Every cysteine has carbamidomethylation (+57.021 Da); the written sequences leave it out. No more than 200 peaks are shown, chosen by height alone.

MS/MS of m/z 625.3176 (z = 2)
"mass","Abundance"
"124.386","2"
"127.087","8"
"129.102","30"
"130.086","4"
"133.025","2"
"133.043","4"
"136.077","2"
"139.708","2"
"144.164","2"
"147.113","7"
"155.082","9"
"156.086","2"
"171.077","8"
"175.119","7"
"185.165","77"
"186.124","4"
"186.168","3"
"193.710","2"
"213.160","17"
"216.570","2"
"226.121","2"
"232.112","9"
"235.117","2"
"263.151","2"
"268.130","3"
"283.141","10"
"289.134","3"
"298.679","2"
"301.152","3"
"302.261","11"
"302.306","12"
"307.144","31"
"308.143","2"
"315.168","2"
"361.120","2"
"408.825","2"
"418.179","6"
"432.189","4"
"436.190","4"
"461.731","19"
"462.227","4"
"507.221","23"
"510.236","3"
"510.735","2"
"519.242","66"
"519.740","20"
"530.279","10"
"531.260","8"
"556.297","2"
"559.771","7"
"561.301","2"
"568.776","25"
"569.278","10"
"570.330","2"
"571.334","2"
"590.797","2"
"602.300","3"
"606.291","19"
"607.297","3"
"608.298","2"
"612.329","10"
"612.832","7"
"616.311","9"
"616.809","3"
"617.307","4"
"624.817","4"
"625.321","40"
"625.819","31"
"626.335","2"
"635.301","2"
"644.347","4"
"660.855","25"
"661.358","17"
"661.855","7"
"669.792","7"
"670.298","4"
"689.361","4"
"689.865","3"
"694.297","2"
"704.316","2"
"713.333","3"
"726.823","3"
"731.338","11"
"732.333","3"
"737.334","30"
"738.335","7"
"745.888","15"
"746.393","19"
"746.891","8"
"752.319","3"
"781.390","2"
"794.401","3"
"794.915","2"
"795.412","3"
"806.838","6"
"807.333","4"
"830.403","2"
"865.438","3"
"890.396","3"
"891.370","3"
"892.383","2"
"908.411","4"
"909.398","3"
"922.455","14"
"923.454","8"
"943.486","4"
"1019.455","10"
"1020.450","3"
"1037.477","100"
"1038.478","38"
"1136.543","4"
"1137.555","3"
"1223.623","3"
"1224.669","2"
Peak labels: {"1037.48": "y9", "185.17": "a2", "519.24": "y9++", "625.32": "p++", "1038.48": "y9 M+1", "307.14": "y2", "625.82": "p++ M+1", "737.33": "y6", "129.10": "y1-H2O", "568.78": "y10++", "507.22": "y4", "519.74": "y9++ M+1", "606.29": "y5", "461.73": "y8++", "213.16": "b2", "922.46": "y8", "1019.46": "y9-H2O", "569.28": "y10++ M+1", "616.31": "p-H2O++", "923.45": "y8 M+1", "147.11": "y1", "738.34": "y6 M+1", "559.77": "y10-H2O++", "418.18": "y3-H2O", "186.12": "GK internal", "943.49": "b9", "133.04": "imm C(cam)", "130.09": "y1-NH3", "432.19": "N(deam)GKM internal", "436.19": "y3", "644.35": "b6", "1136.54": "y10", "617.31": "p-H2O++ M+2", "510.24": "y9-H2O++", "865.44": "y7", "1137.56": "y10 M+1", "289.13": "y2-H2O", "186.17": "a2 M+1", "607.30": "y5 M+1", "616.81": "p-H2O++ M+1", "301.15": "N(deam)GK internal", "1020.45": "y9-H2O M+1", "510.74": "y9-H2O++ M+1", "361.12": "AEC internal", "308.14": "y2 M+1"}
Top candidate: LVN(deam)GKMVAECK (very high, 99%)
Mass error: +0.0 ppm
Bonds covered: 10 of 10
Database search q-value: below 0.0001
Taxon: Homo sapiens

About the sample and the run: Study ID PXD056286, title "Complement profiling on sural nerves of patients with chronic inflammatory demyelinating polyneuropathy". The biological material was derived from Homo sapiens. Sample conditions: material: sural nerve. Protein cleavage by trypsin. Spectra were recorded on Q Exactive HF using HCD fragmentation.